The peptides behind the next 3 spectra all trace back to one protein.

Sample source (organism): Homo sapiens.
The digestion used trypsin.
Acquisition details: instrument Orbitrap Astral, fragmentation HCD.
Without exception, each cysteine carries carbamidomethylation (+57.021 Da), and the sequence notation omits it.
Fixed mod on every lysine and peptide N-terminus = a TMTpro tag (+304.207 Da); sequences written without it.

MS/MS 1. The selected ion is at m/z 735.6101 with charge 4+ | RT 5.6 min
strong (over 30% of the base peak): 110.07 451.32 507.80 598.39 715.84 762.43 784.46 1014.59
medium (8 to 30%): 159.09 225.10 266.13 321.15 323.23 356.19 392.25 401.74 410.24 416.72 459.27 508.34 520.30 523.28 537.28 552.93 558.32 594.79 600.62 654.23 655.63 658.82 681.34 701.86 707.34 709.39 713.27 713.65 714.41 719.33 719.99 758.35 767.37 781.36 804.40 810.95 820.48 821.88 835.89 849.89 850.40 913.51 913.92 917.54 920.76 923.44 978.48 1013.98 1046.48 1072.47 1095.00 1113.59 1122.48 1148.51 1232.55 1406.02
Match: SQLESHSDQNMHQAEEWFK
Conf.: 0.99
Other candidates: n/a
Ions assigned: 110.07 = immonium H, 715.84 = b10++, 451.32 = y1, 598.39 = y2, 762.43 = b4, 784.46 = y3, 781.36 = b11++, 159.09 = immonium W, 707.34 = b10-NH3++, 850.40 = b12++ isotope, 520.30 = b2, 594.79 = b8++, 1113.59 = y6, 681.34 = y8-NH3++, 719.33 = b16+++, 392.25 = b1, 266.13 = internal HQ, 849.89 = b12++, 658.82 = b9++, 913.51 = y4, 537.28 = b7++, 913.92 = b13++, 225.10 = internal SH

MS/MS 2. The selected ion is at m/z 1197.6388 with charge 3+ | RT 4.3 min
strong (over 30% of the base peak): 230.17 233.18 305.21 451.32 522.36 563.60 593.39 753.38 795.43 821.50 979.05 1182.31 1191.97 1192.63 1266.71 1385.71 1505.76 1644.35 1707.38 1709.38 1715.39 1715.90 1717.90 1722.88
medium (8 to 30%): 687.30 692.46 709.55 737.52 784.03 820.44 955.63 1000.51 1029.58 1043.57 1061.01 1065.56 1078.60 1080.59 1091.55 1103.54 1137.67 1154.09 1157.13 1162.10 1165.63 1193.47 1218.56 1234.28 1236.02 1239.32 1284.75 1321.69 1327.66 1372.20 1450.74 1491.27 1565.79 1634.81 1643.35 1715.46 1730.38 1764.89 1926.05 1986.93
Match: KEAAEEKEEEPEAEEEEVAAK
Conf.: 0.99
Other candidates: n/a
Ions assigned: 1505.76 = y11, 593.39 = y3, 979.05 = b9++, 522.36 = y2, 1385.71 = b16++, 1191.97 = p-NH3+++, 451.32 = y1, 1266.71 = b6, 821.50 = y5, 753.38 = y11++, 305.21 = tag ion, 1137.67 = b5, 1043.57 = b10++, 737.52 = b1, 1634.81 = y12, 1327.66 = y18++, 1154.09 = y15-H2O++, 692.46 = y4

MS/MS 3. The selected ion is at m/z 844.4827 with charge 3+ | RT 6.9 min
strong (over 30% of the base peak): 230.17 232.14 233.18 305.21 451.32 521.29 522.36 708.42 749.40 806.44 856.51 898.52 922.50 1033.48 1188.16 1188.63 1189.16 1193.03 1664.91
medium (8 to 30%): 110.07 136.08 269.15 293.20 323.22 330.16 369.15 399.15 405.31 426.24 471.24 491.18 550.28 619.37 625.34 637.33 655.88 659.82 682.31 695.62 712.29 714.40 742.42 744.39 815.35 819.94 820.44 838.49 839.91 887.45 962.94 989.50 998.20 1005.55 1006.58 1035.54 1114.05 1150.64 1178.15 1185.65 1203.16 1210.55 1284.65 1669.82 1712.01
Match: SEEVATKEELVADAK
Conf.: 0.99
Other candidates: n/a
Ions assigned: 451.32 = y1, 305.21 = tag ion, 708.42 = y4, 806.44 = b9++, 856.51 = y10++, 522.36 = y2, 521.29 = b2, 749.40 = b4, 820.44 = b5, 619.37 = y3-H2O, 1005.55 = b13++, 471.24 = internal EELV, 1712.01 = y10

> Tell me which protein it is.
Neurofilament medium polypeptide (NEFM, P07197).

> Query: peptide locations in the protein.
SQLESHSDQNMHQAEEWFK (275-293), KEAAEEKEEEPEAEEEEVAAK (489-509), SEEVATKEELVADAK (592-606).

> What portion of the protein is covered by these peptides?
Of 916 residues, they cover 55 (6%).